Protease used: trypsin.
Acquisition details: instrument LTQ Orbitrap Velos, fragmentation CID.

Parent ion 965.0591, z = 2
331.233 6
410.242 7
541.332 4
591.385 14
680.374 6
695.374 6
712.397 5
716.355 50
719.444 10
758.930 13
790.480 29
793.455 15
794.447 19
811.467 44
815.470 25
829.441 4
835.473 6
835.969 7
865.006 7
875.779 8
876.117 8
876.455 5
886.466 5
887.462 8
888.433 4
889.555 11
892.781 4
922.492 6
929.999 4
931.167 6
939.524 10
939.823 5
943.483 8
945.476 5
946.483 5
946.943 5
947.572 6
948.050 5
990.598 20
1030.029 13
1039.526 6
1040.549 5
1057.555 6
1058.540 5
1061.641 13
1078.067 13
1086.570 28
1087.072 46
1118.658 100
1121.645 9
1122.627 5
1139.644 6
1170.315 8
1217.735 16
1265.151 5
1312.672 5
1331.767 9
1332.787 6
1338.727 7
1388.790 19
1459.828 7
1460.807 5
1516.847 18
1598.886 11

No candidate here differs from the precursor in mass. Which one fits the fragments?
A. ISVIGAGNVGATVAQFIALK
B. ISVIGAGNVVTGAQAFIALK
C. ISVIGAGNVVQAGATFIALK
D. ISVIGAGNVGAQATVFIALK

Answer A: ISVIGAGNVGATVAQFIALK. The b and y ion matches total 23 for A, 18 for B, 16 for C and 19 for D.

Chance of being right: 0.99
What each peak is: y11 = 1118.658, b9 = 811.467, y7 = 790.480, y17²⁺ = 815.470, y9 = 990.598, b9-NH3 = 794.447, y14 = 1388.790, y16 = 1516.847, y12 = 1217.735, b9-H2O = 793.455, y5 = 591.385, y16²⁺ = 758.930, y10 = 1061.641, b17 = 1598.886, y8 = 889.555, b11 = 939.524, y6 = 719.444, b13-H2O = 1121.645, y13 = 1331.767, y18²⁺ = 865.006, b15 = 1338.727, y15 = 1459.828, y3 = 331.233, b11-NH3 = 922.492, b8-NH3 = 695.374, b13 = 1139.644, b8 = 712.397, b13-NH3 = 1122.627, b6 = 541.332